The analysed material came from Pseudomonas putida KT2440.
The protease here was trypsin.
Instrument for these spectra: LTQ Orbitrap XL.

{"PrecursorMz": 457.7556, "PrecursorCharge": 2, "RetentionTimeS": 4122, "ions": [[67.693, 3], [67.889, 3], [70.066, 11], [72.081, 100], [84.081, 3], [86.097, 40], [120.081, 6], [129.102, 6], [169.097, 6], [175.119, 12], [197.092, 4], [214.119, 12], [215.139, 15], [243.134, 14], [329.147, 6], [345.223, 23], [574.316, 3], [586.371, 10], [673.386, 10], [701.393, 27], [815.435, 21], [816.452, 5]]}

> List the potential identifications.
{"VNDQIGLR": "99%"}

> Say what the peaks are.
imm. V (72.081); imm. L/I (86.097); y1 (175.119); b2-NH3 (197.092); b2 (214.119); b3 (329.147); y3 (345.223); y5 (586.371); y6 (701.393); y7 (815.435)

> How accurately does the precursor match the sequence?
With a calculated m/z of 457.7563, the error comes to -1.6 ppm.

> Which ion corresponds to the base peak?
The signal at m/z 72.081 corresponds to imm. V, namely the immonium ion of valine.

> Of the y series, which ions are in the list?
y1, y3, y5, y6 and y7.